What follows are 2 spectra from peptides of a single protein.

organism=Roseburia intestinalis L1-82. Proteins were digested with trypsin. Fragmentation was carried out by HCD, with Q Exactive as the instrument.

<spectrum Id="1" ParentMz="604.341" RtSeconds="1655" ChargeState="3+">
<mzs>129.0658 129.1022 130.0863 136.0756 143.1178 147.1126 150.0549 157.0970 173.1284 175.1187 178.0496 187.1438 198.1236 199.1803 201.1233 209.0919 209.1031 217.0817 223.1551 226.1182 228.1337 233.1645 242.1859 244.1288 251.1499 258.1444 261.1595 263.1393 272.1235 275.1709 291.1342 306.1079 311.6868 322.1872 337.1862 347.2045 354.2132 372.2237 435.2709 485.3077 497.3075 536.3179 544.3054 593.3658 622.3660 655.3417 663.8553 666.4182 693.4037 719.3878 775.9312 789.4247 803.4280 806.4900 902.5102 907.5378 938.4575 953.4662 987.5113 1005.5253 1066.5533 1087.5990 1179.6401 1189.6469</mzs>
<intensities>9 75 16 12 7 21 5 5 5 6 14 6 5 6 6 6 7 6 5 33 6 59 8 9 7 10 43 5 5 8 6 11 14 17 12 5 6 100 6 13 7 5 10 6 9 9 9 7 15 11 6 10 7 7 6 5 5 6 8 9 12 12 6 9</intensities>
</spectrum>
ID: FLIKDADTTLAHIPQK
Chance of being right: 0.99
Peak annotations:
mz,ion
129.10,y1-H2O
130.09,y1-NH3
147.11,y1
198.12,internal PQ-CO
209.10,internal AH
217.08,internal DT
223.16,internal HI-CO
226.12,internal PQ
233.16,a2
242.19,internal IK
244.13,internal KD
251.15,internal HI
258.14,y2-NH3
261.16,b2
275.17,y2
311.69,y5 2+
322.19,internal LAH
347.20,y6 2+
354.21,y3-H2O
372.22,y3
435.27,internal LAHI
485.31,y4
622.37,y5
655.34,y12 2+
663.86,b12 2+
693.40,y6
719.39,y13 2+
775.93,y14 2+
803.43,b7
806.49,y7
907.54,y8
987.51,b9-H2O
1005.53,b9
1189.65,b11

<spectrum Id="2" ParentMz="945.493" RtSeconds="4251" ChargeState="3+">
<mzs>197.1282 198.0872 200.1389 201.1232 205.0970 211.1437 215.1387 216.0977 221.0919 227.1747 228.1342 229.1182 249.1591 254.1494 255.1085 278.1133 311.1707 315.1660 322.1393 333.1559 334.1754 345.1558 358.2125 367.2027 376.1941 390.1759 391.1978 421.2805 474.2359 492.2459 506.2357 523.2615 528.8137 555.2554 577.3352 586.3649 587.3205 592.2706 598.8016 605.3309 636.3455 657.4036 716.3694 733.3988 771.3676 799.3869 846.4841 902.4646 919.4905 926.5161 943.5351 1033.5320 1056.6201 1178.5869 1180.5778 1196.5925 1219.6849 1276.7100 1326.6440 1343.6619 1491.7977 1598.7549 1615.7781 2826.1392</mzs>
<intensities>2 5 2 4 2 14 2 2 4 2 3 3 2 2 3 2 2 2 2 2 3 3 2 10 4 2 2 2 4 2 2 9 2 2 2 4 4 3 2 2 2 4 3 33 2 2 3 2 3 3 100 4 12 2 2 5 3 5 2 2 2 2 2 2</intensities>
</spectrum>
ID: YGIGTISNINYFGGTGYLPLPIFSGGR
Chance of being right: 0.99
Peak annotations:
mz,ion
197.13,internal TI-H2O
198.09,internal GGT-H2O
200.14,internal NI-CO
201.12,internal IS
205.10,internal FG
211.14,internal LP
215.14,internal TI
216.10,internal GGT
221.09,b2
228.13,internal NI
278.11,internal NY
315.17,internal ISN
322.14,internal TGY
334.18,b3
358.21,internal PIF
367.20,y7 2+
376.19,y4
391.20,b4
421.28,internal LPLP
474.24,b5-H2O
492.25,b5
506.24,y5-NH3
523.26,y5
528.81,y10 2+
577.34,a6
587.32,b6-H2O
605.33,b6
636.35,y6
716.37,y7-NH3
733.40,y7
846.48,y8
902.46,b9-NH3
919.49,b9
926.52,y9-NH3
943.54,y9
1033.53,b10
1056.62,y10
1178.59,b11-H2O
1196.59,b11
1219.68,y11
1276.71,y12
1326.64,b12-NH3
1343.66,b12
1491.80,y15
1598.75,b16-NH3
1615.78,b16

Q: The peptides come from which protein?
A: GroES-like protein (adh, C7G9D4).

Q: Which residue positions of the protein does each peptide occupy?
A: FLIKDADTTLAHIPQK (124-139), YGIGTISNINYFGGTGYLPLPIFSGGR (258-284).

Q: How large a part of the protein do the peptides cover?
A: 43 out of 353 residues (12%).